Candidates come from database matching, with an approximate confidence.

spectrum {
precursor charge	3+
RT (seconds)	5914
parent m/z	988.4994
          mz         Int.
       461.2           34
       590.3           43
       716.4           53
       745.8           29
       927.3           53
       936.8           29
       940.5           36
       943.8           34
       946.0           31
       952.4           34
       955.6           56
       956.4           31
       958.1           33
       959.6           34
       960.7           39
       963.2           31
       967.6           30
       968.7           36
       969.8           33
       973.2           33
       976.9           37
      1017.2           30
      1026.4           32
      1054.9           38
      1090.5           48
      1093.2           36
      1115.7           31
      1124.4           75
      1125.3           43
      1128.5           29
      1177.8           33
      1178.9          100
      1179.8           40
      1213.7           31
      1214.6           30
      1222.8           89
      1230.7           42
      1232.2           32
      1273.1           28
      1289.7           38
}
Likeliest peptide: unidentified
Neutral mass: 2962.476 Da

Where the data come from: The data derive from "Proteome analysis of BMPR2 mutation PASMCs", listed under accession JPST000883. Sample: Mus musculus. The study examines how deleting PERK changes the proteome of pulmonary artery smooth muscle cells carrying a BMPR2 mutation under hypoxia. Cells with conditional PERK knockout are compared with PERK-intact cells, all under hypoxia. The sample: material: pulmonary artery smooth muscle cells; treatment: hypoxia. The digestion used trypsin. MS/MS acquired on Orbitrap Fusion ETD. MS2 resolution: low (0.5 m/z tolerance).